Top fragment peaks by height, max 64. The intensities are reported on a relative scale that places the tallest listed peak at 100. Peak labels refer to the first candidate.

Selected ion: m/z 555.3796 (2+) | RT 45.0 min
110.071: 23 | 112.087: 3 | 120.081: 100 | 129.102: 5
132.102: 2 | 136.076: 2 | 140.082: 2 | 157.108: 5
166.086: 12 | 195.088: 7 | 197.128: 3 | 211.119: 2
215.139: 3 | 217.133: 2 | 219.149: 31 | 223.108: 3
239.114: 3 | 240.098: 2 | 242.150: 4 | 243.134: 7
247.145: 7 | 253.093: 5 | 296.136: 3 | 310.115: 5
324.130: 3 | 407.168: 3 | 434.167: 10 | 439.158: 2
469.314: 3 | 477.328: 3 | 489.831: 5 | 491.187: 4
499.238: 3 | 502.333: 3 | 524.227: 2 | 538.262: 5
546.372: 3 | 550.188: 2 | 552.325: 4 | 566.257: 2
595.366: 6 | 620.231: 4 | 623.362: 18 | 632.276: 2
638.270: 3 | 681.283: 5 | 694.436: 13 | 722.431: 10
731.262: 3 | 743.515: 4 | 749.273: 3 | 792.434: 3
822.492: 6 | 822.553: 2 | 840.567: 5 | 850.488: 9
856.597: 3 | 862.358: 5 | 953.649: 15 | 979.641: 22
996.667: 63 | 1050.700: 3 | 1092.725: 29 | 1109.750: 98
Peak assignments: y1+ +L (132.102); y4+ +LTR (502.333); y6+ +KI (743.515); y7+ +I (856.597); y8+ +P (953.649); y8++ (477.328); b7+ (822.553); b8++ +R (489.831); precursor-H2O++ (546.372); precursor+ (1109.750); immonium R-NH3 (112.087)
ID: RPIKILTRL (90%)
Mods: none
Elemental formula: C51H96N16O11
Calculated mass: 1108.7444 Da
Precursor error: +0.2 ppm
Explained intensity: 22%
Cleavages seen: 6 of 8
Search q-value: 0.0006
From protein: Ribonuclease P protein subunit p30 (RPP30, P78346)
Organism: Homo sapiens
Probable co-eluting peptide: RPNALAVQQL, 2+, precursor 555.32. Ions: b5+ (552.325); b6+ (623.362); b7+ (722.431); b8+ (850.488)

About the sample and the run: Material from Homo sapiens was analysed. Experimental condition: material: lung tumor tissue; clinical group: non-small cell lung carcinoma; extract: MHC class I immunoprecipitation (W6/32), eluted peptides. No protease was used to prepare these peptides. Spectra from orbitrap.